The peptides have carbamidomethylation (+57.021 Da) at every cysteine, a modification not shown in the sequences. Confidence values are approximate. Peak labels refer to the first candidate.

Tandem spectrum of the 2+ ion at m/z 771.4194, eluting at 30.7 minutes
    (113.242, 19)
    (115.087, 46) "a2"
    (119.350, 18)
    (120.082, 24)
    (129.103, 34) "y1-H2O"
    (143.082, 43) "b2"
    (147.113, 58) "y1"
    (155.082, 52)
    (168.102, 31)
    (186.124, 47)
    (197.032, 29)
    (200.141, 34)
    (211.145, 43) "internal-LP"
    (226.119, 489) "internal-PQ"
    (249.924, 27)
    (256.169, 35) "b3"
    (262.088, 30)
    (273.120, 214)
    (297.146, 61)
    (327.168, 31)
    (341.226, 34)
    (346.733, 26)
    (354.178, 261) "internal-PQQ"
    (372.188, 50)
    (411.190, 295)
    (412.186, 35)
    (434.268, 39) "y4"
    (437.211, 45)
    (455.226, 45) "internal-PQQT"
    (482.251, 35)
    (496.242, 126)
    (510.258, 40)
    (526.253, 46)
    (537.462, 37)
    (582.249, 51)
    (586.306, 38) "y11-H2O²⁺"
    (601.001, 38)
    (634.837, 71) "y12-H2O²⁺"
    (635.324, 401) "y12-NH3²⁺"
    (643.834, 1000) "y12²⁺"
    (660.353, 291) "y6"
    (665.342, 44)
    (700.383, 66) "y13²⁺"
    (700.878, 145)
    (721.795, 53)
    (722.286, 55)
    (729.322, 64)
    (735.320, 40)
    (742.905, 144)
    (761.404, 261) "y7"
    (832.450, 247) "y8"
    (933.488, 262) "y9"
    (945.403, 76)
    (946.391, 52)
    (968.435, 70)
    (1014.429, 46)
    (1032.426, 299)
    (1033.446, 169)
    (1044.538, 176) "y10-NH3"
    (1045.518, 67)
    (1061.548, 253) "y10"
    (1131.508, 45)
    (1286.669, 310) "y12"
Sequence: AALPQQTATPETSVK
Estimated probability: 0.99
Modifications: none | Elemental formula: C66H112N18O24 | Error: +9.4 ppm | Source protein: Myosin light chain kinase 2, skeletal/cardiac muscle (MYLK2, Q9H1R3) | Order not shown by the fragments: P4-Q5, P10-E11, T12-V14

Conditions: Sample: Homo sapiens. Fragmentation technique: HCD.